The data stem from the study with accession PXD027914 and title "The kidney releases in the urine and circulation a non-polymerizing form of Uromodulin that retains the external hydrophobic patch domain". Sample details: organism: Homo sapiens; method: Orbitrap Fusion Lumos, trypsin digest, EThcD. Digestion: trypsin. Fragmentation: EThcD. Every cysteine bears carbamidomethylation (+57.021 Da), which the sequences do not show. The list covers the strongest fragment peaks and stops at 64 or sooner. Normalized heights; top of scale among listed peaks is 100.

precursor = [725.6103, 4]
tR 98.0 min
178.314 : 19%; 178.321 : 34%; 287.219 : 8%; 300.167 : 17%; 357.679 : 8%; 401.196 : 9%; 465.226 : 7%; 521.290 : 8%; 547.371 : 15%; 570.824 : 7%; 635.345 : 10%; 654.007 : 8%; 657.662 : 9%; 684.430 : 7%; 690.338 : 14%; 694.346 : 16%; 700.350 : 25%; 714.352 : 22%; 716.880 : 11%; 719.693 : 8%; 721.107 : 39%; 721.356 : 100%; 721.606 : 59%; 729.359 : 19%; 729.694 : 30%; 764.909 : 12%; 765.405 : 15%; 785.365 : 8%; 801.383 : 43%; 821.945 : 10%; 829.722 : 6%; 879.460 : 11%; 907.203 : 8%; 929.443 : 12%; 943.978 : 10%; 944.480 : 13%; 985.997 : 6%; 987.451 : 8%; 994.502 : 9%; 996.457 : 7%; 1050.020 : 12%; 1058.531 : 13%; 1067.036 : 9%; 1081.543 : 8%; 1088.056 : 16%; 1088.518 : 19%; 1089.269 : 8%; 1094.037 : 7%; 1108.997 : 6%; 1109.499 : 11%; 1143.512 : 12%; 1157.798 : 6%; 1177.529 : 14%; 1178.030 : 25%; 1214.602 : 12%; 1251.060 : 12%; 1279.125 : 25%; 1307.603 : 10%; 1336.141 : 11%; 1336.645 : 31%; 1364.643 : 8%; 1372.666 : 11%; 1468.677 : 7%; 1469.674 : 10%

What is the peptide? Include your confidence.
RILFHGWNVEYLPDETQSPQENAR
Match confidence: very high, 99%

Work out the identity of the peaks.
714.352,y(6)
357.679,y(6)(2+)
801.383,y(7)
401.196,y(7)(2+)
929.443,y(8)
465.226,y(8)(2+)
785.365,z(7)
1143.512,z(10)
1468.677,z(13)
987.451,z(17)(2+)
1108.997,z(19)(2+)
1177.529,z(20)(2+)
1251.060,z(21)(2+)
1307.603,z(22)(2+)
764.909,b(12)(2+)
985.997,b(16)(2+)
657.662,b(16)(3+)
1050.020,b(17)(2+)
700.350,b(17)(3+)
729.359,b(18)(3+)
287.219,c(2)
547.371,c(4)
684.430,c(5)
521.290,c(8)(2+)
570.824,c(9)(2+)
635.345,c(10)(2+)
716.880,c(11)(2+)
821.945,c(13)(2+)
879.460,c(14)(2+)
943.978,c(15)(2+)
994.502,c(16)(2+)
1058.531,c(17)(2+)
1214.602,c(20)(2+)
1279.125,c(21)(2+)
1336.141,c(22)(2+)
721.107,p-H2O(4+)
721.356,p-NH3(4+)
721.606,p-NH3(4+) iso1
729.694,b(18)(3+) iso1
765.405,b(12)(2+) iso1
944.480,c(15)(2+) iso1
1109.499,z(19)(2+) iso1
1178.030,z(20)(2+) iso1
1336.645,c(22)(2+) iso1
1469.674,z(13) iso1

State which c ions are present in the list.
c2, c4, c5, c8, c9, c10, c11, c13, c14, c15, c16, c17, c20, c21 and c22.